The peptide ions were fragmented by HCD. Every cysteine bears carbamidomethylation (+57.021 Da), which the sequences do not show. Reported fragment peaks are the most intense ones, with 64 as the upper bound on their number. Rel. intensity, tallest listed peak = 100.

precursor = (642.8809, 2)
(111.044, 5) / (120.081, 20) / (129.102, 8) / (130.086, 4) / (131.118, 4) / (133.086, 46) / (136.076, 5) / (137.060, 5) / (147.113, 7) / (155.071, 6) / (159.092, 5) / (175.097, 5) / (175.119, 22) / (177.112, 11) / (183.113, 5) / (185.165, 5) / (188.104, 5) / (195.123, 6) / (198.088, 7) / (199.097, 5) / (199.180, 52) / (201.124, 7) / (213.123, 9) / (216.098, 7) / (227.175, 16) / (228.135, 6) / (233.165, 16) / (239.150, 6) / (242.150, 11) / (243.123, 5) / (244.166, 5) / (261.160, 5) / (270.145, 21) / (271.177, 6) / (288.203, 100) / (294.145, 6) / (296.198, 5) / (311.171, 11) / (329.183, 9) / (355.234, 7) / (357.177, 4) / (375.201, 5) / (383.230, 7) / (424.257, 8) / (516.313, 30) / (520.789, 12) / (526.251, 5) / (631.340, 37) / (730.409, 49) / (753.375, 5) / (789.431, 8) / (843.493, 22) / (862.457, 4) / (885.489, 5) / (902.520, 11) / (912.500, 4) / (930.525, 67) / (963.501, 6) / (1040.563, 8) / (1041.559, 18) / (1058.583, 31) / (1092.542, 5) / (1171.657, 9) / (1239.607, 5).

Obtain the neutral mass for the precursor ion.
The neutral mass is 1283.747 Da, from (m/z − 1.00728) × 2.

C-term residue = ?
Residue: arginine (R).

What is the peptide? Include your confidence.
LLQSLVDLDIR
Assignment confidence: 0.99

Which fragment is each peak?
m/z 175.12: y1
m/z 183.11: internal SL-H2O
m/z 188.10: internal QS-CO
m/z 198.09: internal QS-H2O
m/z 199.18: a2
m/z 201.12: internal SL
m/z 216.10: internal QS
m/z 227.18: b2
m/z 242.15: internal LQ
m/z 271.18: y2-NH3
m/z 288.20: y2
m/z 311.17: internal LQS-H2O
m/z 329.18: internal LQS
m/z 355.23: b3
m/z 424.26: b4-H2O
m/z 516.31: y4
m/z 520.79: y9-H2O(2+)
m/z 631.34: y5
m/z 730.41: y6
m/z 843.49: y7
m/z 930.53: y8
m/z 1040.56: y9-H2O
m/z 1041.56: y9-NH3
m/z 1058.58: y9
m/z 1171.66: y10